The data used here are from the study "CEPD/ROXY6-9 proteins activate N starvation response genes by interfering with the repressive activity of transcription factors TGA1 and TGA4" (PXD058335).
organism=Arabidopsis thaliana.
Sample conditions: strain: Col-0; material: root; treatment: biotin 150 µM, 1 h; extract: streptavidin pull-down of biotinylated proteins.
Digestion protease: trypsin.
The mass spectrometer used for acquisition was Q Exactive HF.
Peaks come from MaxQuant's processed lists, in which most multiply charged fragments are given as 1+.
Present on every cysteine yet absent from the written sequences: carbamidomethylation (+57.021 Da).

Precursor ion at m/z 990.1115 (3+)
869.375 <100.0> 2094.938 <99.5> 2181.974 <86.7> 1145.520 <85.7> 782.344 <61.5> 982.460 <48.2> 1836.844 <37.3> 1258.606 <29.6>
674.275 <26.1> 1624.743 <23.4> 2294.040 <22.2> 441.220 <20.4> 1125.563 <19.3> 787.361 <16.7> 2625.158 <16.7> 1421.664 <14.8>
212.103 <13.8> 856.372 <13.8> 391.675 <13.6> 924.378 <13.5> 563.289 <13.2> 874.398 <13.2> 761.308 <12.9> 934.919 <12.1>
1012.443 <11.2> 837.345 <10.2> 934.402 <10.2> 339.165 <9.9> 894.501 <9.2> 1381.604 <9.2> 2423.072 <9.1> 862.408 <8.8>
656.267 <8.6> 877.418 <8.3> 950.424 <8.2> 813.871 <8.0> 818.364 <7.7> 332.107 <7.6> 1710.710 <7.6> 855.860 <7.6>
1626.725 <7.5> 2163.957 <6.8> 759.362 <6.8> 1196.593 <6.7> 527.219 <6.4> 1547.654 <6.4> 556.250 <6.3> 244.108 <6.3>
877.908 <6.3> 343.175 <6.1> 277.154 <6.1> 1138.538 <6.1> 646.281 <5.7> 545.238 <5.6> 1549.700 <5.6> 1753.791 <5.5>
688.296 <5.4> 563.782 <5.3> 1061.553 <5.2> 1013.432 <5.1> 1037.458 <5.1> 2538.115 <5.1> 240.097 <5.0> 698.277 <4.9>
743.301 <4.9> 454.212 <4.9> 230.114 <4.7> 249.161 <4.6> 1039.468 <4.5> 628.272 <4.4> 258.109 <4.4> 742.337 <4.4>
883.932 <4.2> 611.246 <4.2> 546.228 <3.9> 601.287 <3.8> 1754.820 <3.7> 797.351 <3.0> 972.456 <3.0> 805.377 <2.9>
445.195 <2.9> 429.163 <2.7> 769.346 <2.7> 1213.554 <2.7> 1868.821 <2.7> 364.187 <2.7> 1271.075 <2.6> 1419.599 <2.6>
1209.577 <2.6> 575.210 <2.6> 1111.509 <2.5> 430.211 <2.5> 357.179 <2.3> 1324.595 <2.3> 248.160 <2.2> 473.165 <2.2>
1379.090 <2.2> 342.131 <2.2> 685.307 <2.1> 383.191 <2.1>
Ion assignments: {"y3 +HER": 441.220, "y4 +D": 556.250, "y6 +PE": 782.344, "y6²⁺": 391.675, "y7 +S": 869.375, "y8 +L": 982.460, "y9 +Y": 1145.520, "y10 +I": 1258.606, "y11 +Y": 1421.664, "y12 +Q": 1549.700, "y14 +GF": 1753.791, "y14²⁺": 877.418, "y15 +N(+0.98)": 1868.821, "y15²⁺": 934.919, "y17 +PE": 2094.938, "y18 +S": 2181.974, "b3 +VGW": 343.175, "b4 +S": 430.211, "b5 +D": 545.238, "b6 +E": 674.275, "b7 +I": 787.361, "b8 +S": 874.398, "b13": 1419.599, "b14 +Q": 1547.654, "b15 +Y": 1710.710, "y17-NH3²⁺": 1039.468, "y18-H2O": 2163.957, "b5-H2O": 527.219, "b6-H2O": 656.267, "b7-H2O": 769.346, "b8-H2O": 856.372, "b23-NH3²⁺": 1324.595, "a6": 646.281, "a7": 759.362, "int. GW": 244.108, "int. YI-CO": 249.161, "int. YI": 277.154, "int. SDE": 332.107, "int. PEN(+0.98)": 342.131, "int. YLS": 364.187, "int. SPEN(+0.98)": 429.163, "int. SDEI": 445.195}
Candidate: VGWSDEISPEN(+0.98)GFQYIYLSPEDHER (confidence 90%)
Modifications: deamidation on N11
Formula: C133H186N32O46
Mass error: -2.4 ppm
Explained intensity: 64%